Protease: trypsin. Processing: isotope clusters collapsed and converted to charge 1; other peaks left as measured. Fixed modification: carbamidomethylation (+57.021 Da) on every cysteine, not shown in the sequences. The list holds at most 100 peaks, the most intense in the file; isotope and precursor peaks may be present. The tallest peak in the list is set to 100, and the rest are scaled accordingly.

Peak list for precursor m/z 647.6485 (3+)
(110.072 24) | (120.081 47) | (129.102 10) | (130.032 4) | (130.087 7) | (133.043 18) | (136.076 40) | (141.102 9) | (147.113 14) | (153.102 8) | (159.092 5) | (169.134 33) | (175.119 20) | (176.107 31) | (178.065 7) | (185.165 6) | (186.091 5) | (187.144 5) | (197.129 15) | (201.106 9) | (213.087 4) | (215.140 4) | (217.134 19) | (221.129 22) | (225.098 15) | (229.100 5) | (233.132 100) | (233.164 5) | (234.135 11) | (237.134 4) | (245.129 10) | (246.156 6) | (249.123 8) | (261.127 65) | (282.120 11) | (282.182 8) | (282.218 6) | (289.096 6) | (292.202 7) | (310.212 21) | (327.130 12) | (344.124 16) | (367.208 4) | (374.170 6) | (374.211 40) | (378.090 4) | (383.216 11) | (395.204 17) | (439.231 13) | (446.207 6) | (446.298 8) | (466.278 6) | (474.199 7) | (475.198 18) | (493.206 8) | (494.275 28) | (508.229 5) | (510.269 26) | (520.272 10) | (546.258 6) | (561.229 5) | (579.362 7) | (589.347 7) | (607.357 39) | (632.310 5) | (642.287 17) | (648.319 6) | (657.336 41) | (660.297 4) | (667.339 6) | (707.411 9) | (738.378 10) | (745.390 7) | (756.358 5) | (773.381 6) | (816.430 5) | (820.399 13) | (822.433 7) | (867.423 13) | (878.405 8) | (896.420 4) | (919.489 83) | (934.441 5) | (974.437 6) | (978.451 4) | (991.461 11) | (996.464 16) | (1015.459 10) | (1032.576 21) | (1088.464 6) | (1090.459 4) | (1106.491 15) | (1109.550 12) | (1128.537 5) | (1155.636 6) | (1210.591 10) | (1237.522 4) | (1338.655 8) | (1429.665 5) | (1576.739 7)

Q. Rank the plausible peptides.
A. SHGLVLPMDGNYFAYTR
Confidence: very strong, 99%

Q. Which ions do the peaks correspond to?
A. 120.08 = imm(F) | 657.34 = y5 | 136.08 = imm(Y) | 607.36 = b6 | 494.28 = b5 | 510.27 = y4 | 110.07 = imm(H) | 310.21 = internal VLP | 175.12 = y1 | 395.20 = b4 | 1106.49 = y9 | 225.10 = b2 | 820.40 = y6 | 439.23 = y3 | 991.46 = y8 | 282.12 = b3 | 579.36 = a6 | 589.35 = b6-18 | 974.44 = y8-17 | 466.28 = a5 | 934.44 = y7 | 1429.67 = y12-18 | 367.21 = a4 | 1237.52 = y10

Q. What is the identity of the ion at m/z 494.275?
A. You are looking at b5 at m/z 494.275, which corresponds to the first 5 residues (SHGLV), charge 1+.

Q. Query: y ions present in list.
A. y1, y3, y4, y5, y6, y7, y8, y9 and y10.

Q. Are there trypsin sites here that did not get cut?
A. Count: 0.

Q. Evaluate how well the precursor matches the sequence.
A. The theoretical value, m/z 647.6490, yields a relative error of -0.7 ppm.